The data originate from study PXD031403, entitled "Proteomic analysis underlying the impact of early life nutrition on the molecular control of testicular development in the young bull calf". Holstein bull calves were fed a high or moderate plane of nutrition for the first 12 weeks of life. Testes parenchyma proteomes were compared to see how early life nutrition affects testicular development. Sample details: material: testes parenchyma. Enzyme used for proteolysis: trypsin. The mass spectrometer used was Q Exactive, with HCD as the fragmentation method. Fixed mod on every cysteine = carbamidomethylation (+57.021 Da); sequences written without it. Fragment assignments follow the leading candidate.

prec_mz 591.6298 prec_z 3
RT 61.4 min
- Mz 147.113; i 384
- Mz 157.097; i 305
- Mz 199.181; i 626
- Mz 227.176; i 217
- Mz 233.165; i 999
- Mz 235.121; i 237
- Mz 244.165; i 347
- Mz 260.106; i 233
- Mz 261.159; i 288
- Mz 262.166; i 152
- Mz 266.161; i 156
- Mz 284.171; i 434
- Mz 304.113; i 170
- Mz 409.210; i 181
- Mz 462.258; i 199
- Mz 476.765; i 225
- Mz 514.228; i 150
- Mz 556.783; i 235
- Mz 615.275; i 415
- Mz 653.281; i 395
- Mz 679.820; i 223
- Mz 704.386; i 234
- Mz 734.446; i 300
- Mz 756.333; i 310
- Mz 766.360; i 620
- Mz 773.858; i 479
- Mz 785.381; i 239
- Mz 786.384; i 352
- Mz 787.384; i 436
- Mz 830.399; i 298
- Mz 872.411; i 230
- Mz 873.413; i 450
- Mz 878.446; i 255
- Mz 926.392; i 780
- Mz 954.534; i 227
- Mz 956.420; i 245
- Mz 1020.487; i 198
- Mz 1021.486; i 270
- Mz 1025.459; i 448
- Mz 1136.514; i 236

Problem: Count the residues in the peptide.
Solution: 15 residues in total.

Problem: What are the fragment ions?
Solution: 147.113 y1; 199.181 a2; 227.176 b2; 462.258 y4; 679.820 y11^2; 704.386 y6; 773.858 y13^2; 830.399 y14^2; 956.420 b8

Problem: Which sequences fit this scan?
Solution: LLTSHDCELLESEVK
P(correct): 99%
Not ruled out: none close
Probably co-isolated: IFTSDADFSGITDDHK, 3+, precursor 590.27. Ions: 261.159 b2; 284.171 y2; 514.228 y4; 615.275 y5; 785.381 y7; 872.411 y8